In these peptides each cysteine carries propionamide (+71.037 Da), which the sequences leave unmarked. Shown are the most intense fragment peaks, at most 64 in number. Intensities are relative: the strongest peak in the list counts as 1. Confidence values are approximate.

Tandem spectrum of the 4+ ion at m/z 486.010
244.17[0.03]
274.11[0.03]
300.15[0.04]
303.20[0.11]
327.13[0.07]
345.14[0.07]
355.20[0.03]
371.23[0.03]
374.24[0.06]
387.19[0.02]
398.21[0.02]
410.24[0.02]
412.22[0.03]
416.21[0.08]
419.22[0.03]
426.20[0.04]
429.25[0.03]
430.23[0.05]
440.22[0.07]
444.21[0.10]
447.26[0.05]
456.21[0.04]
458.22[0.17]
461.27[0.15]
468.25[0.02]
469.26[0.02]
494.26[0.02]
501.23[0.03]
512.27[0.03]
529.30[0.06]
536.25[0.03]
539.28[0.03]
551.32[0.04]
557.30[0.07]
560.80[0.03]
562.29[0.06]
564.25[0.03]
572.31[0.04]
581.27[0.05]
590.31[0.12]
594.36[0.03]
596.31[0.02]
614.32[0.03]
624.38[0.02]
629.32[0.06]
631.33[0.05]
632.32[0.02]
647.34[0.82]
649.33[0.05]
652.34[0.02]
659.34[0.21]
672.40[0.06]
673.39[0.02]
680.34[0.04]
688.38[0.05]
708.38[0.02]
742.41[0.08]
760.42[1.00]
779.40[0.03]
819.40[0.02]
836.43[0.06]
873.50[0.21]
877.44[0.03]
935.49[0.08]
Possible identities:
1. KEGHEVVGVFTVPDKDGK | 99%
Modified residues: none; Share of listed intensity explained: 16%; Species: Homo sapiens
Marked peaks: {"429.25": "y4-H2O+", "430.23": "y8++", "447.26": "y4+", "468.25": "b9++", "562.29": "y5+", "564.25": "b5-NH3+", "581.27": "b5+", "631.33": "y12++", "652.34": "a6+", "659.34": "y6+", "680.34": "b6+", "779.40": "b7+", "819.40": "b8-NH3+", "836.43": "b8+", "935.49": "b9+"}

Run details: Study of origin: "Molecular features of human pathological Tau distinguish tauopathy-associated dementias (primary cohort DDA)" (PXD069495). The sample is from Homo sapiens. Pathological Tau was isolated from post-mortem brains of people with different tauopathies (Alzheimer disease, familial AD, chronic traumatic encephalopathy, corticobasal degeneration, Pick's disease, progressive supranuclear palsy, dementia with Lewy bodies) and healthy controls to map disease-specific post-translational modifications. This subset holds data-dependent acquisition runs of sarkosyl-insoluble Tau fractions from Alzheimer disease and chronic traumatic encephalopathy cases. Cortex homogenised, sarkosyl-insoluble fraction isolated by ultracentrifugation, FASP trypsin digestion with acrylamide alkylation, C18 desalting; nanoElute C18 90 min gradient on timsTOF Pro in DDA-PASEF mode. Conditions of this sample: material: cerebral cortex; clinical group: chronic traumatic encephalopathy; extract: sarkosyl-insoluble fraction. Protease for the digest: trypsin. Acquired on timsTOF Pro.